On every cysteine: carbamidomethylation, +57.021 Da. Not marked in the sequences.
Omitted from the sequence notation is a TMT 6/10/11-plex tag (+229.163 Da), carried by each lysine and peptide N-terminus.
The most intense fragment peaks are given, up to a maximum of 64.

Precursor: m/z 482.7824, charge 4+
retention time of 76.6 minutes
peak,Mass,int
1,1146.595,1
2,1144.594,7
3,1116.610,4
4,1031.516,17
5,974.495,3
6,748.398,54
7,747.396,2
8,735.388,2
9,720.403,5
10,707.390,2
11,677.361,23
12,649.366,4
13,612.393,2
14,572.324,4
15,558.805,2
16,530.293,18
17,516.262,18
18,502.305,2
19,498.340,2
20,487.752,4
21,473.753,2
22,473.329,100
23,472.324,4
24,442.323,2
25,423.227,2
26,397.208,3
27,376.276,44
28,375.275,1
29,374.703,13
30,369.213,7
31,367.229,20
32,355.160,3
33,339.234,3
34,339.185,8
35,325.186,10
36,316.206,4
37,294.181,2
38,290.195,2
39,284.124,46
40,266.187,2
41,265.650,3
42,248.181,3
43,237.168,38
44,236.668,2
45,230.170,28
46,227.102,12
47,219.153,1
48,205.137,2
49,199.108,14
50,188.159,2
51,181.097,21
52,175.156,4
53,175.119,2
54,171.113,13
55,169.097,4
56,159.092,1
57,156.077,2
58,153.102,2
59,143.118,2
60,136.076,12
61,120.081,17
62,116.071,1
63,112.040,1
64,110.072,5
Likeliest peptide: HYFAPEGLPTIPK
Est. probability: 0.99
Modifications: only the fixed ones
Elemental formula: C87[13C]8H144N18[15N]2O22
Calculated monoisotopic mass: 1927.0973 Da
Cleavages seen: 10 of 12
Source protein: Inter-alpha-trypsin inhibitor heavy chain 4 (ITIH4, A0ABI7XZM6)
Position in protein: 315-327
Taxon: Felis catus
Measured neutral mass: 1927.100 Da
Termini: one end was not made by the enzyme
Order taken from the database: P9-I11
Explained peaks: 473.329 y2+, 748.398 b4+, 284.124 int PEG, 376.276 y1+, 237.168 y2++, 230.170 tag ion, 677.361 b3+, 181.097 int PT-H2O, 367.229 b1+, 530.293 b2+, 516.262 b7++, 1031.516 b7+, 120.081 immonium F, 199.108 int PT, 374.703 b4++, 171.113 int GL, 136.076 immonium Y, 227.102 int PE, 339.185 b3++, 1144.594 b8+, 369.213 int GLPT, 720.403 a4+, 110.072 immonium H, 649.366 a3+, 487.752 b6++, 1116.610 a8+, 169.097 int AP, 397.208 int PEGL, 339.234 a1+, 265.650 b2++, 974.495 b6+, 355.160 int APEG, 423.227 b5++, 143.118 int GL-CO

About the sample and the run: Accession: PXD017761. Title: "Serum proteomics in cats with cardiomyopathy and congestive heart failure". The sample was taken from Felis catus. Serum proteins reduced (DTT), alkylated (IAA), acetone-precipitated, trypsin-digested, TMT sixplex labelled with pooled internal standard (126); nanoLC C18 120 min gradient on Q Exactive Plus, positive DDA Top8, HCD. Experimental condition: material: serum. Peptides were produced with trypsin as the protease.